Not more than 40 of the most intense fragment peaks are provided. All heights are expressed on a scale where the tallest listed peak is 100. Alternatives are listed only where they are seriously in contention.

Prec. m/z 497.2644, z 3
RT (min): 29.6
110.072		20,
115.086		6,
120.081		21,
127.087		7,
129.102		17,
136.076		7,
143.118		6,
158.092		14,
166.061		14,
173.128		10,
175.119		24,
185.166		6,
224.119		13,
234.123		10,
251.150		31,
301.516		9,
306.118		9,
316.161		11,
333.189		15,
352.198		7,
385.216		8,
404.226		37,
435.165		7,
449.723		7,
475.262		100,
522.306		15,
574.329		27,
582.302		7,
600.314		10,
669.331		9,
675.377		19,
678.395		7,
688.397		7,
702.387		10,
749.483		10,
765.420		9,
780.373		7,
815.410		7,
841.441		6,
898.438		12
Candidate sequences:
1. IHTTFSQTVAATGR (confidence 99%)
Modified residues: none; Molecular formula: C64H104N20O21; Monoisotopic mass: 1488.7685 Da; Mass error: +1.9 ppm; Cleavages seen: 9 of 13; Protein's organism: Streptomyces peucetius; Precursor neutral mass: 1488.771 Da
Ions assigned: 175.119 = y1 +R, 333.189 = y3 +TG, 404.226 = y4 +A, 475.262 = y5 +A, 574.329 = y6 +V, 675.377 = y7 +T, 251.150 = b2 +IH, 352.198 = b3 +T, 600.314 = b5 +TF, 815.410 = b7 +SQ, 158.092 = y1-NH3, 316.161 = y3-NH3, 582.302 = b5-H2O, 669.331 = b6-H2O, 898.438 = b8-H2O, 449.723 = b8-H2O²⁺, 110.072 = Imm-H, 120.081 = Imm-F

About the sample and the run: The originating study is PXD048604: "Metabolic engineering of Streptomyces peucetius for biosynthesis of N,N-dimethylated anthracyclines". Sample source (organism): Streptomyces peucetius subsp. caesius. Digestion: trypsin. Mass spectrometer: Q Exactive HF. Fragmentation method: HCD.